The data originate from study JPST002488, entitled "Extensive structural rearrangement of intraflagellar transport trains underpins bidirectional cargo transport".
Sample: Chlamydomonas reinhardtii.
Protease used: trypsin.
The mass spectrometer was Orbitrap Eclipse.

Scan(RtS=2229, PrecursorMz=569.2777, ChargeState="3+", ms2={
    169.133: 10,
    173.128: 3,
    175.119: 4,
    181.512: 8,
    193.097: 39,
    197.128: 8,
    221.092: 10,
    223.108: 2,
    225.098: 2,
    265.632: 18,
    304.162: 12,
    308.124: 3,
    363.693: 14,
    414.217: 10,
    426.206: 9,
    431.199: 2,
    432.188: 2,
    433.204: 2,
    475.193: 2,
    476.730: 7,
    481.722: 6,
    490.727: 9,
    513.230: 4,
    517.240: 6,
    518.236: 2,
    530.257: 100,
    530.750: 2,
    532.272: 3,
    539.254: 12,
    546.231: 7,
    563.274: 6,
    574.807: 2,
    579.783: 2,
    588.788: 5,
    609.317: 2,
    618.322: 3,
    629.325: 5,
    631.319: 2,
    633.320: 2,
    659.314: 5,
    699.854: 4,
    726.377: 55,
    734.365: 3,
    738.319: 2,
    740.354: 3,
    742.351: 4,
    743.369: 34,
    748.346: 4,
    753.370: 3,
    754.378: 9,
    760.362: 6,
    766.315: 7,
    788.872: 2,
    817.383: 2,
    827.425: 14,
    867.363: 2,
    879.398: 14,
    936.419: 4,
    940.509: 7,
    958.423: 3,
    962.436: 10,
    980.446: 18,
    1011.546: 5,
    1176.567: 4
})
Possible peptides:
1. GYSYSHAITPVPEER (prob. 99%)
Molecular formula: C76H112N20O25
Error: +0.3 ppm
Intensity explained: 82%
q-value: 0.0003
Source protein: Polycystin cation channel PKD1/PKD2 domain-containing protein (CHLRE_13g569550v5, A0A2K3CZJ6)
Location: 4247-4261
Taxon: Chlamydomonas reinhardtii
Stretches of unproven order: G1-Y2
Fragment ions: y4 at 530.257, y6 at 726.377, a2 at 193.097, y13++ at 743.369, b9 at 980.446, y4++ at 265.632, y6++ at 363.693, y7 at 827.425, b8 at 879.398, y2 at 304.162, b10++ at 539.254, b9-H2O at 962.436, int. PV-CO at 169.133, y7++ at 414.217, b2 at 221.092, b9++ at 490.727, int. PV at 197.128, b7 at 766.315, y8 at 940.509, b9-H2O++ at 481.722, precursor-H2O+++ at 563.274, b11++ at 588.788, y5 at 629.325, y9 at 1011.546, y12++ at 699.854, b11 at 1176.567, y1 at 175.119, y4-NH3 at 513.230, b3 at 308.124, y11++ at 618.322, y13-H2O++ at 734.365, b11-H2O++ at 579.783, y3 at 433.204, a7 at 738.319, y11-H2O++ at 609.317, int. SH at 225.098, int. SYSH at 475.193, y10++ at 574.807, b8-H2O++ at 431.199